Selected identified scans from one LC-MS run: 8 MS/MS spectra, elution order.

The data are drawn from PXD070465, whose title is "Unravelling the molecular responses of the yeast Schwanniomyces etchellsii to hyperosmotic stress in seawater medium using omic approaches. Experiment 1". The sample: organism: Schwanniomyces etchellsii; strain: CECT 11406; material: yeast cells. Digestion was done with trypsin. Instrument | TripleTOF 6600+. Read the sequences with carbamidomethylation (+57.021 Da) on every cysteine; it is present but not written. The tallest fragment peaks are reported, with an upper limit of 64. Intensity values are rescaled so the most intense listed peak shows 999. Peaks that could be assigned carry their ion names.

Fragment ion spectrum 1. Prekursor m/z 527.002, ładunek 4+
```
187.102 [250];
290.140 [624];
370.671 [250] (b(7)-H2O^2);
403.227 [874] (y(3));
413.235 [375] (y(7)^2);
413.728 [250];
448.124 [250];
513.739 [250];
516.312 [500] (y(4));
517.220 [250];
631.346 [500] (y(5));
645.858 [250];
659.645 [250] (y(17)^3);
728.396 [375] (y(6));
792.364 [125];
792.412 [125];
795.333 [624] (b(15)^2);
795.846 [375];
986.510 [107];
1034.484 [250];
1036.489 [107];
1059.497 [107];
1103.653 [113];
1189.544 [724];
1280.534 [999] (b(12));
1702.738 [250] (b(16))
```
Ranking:
1) GADDDRKAPHGCPPDLIDR (highly likely)
Monoisotopic mass: 2103.9756 Da; Explained intensity: 55%; Bonds covered: 6 of 18; Order not shown by the fragments: G1-A2, D3-C12, I17-R19

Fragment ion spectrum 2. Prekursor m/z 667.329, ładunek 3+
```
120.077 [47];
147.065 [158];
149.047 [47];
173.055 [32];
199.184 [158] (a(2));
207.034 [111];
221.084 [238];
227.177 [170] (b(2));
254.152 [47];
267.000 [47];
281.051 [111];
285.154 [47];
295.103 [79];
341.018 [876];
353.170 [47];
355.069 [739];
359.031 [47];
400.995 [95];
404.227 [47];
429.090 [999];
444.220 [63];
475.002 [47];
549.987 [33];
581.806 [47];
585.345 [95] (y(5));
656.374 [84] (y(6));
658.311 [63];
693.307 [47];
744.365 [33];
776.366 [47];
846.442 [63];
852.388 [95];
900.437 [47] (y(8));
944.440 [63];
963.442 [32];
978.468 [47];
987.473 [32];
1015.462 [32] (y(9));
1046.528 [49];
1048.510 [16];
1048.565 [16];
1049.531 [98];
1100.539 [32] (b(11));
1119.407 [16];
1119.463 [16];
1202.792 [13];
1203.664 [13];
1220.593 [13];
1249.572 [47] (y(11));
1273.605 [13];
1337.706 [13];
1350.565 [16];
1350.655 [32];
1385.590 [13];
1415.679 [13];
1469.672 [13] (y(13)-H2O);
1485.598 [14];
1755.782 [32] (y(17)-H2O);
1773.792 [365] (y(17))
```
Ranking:
1) LLAGGTHTSFDDEAPNINK (highly likely)
Monoisotopic mass: 1998.9647 Da; Explained intensity: 18%; Bonds covered: 6 of 18; Order not shown by the fragments: A3-T8, S9-F10, D12-E13, P15-K19

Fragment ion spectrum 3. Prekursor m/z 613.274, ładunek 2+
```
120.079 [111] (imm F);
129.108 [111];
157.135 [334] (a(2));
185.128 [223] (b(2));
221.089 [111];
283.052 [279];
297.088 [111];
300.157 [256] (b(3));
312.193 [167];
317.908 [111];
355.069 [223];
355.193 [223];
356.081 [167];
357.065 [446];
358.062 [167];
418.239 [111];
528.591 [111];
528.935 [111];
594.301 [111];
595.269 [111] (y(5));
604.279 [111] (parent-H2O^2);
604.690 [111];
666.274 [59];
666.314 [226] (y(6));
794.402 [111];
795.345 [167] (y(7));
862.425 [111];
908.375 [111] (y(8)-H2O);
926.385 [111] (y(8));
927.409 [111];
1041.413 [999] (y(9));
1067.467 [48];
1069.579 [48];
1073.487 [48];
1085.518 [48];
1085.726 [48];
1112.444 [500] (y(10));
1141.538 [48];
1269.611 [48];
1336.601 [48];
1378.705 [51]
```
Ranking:
1) LADMEADEFGK (almost certain)
Monoisotopic mass: 1224.5333 Da; Explained intensity: 48%; Bonds covered: 6 of 10; Order not shown by the fragments: D7-K11

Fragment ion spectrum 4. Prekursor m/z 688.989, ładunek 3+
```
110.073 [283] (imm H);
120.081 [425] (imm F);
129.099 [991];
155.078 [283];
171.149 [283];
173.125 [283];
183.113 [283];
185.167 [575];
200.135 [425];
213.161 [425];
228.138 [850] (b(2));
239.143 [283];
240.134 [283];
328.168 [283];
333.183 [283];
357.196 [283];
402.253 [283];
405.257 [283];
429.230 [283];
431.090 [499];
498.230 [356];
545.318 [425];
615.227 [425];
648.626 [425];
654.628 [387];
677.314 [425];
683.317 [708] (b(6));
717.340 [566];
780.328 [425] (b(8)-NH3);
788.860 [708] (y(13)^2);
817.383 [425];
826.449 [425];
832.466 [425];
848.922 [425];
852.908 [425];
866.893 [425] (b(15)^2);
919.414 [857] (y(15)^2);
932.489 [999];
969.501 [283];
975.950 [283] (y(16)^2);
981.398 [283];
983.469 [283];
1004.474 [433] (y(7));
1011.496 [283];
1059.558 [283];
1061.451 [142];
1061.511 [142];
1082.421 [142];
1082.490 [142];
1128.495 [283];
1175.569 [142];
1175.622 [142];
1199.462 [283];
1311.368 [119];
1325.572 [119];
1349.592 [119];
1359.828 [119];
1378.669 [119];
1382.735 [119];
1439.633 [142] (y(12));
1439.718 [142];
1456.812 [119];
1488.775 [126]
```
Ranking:
1) NINFHGGGYTNHCLFWK (highly likely)
Monoisotopic mass: 2063.9424 Da; Explained intensity: 25%; Bonds covered: 7 of 16; Order not shown by the fragments: N3-F4, G7-T10, N11-F15, W16-K17

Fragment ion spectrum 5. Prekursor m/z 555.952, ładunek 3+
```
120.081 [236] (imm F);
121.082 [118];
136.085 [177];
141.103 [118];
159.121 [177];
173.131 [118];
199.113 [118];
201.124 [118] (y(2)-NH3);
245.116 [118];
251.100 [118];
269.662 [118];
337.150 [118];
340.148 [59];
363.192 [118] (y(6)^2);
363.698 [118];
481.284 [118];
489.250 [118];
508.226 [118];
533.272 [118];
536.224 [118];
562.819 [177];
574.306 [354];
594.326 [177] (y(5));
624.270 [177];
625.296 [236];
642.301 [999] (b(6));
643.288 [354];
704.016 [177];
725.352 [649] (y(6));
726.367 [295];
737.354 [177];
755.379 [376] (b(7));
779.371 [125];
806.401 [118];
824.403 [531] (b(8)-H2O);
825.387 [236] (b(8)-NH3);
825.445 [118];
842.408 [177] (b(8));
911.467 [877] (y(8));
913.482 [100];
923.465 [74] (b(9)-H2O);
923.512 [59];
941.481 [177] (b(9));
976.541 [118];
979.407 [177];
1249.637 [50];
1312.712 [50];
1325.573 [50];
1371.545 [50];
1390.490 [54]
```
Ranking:
1) QHGFTAISVMNYVAK (highly likely)
Monoisotopic mass: 1664.8345 Da; Explained intensity: 48%; Bonds covered: 5 of 14; Order not shown by the fragments: Q1-A6, N11-K15

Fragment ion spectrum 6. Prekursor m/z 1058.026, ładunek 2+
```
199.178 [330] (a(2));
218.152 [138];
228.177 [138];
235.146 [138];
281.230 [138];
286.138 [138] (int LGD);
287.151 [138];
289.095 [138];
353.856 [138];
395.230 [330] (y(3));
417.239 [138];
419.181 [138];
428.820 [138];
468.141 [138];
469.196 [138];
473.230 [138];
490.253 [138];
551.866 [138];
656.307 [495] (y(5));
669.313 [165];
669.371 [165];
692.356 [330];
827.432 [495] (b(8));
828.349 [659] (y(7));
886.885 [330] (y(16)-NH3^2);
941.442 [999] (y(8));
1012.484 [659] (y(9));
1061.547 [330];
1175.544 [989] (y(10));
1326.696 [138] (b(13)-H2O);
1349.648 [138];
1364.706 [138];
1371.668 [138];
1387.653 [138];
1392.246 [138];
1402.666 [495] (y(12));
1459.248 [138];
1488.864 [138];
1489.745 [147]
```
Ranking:
1) LLVDGTNNIYALGDCTFTK (highly likely)
Monoisotopic mass: 2114.0354 Da; Explained intensity: 59%; Bonds covered: 8 of 18; Order not shown by the fragments: L1-N7, G13-D14, C15-T16, F17-K19

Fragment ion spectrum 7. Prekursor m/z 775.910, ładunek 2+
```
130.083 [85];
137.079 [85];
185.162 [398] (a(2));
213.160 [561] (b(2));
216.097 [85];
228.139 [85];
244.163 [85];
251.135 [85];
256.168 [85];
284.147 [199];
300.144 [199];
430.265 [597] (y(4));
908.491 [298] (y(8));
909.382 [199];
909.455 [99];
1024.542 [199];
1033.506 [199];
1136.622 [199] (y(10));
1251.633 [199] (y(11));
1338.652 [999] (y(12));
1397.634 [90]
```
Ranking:
1) VISDIDSFLMPSVK (highly likely)
Monoisotopic mass: 1549.8062 Da; Explained intensity: 65%; Bonds covered: 5 of 13; Order not shown by the fragments: V1-I2, I5-D6, S7-M10, P11-K14

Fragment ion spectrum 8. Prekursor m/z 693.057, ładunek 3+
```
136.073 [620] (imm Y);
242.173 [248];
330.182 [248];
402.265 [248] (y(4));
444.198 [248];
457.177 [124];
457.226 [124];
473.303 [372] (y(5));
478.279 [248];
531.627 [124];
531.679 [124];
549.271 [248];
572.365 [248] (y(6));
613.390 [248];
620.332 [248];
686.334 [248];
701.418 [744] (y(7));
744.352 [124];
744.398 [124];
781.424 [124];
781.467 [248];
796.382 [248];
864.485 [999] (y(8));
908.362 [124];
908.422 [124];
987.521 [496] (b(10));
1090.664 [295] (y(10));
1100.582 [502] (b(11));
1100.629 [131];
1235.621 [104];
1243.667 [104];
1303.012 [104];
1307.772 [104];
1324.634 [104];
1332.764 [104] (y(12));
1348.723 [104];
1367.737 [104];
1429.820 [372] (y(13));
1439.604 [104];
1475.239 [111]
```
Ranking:
1) AIGVSGYPIELLYEVALAAK (highly likely)
Monoisotopic mass: 2076.1507 Da; Explained intensity: 52%; Bonds covered: 9 of 19; Order not shown by the fragments: A1-Y7, I9-E10, L17-K20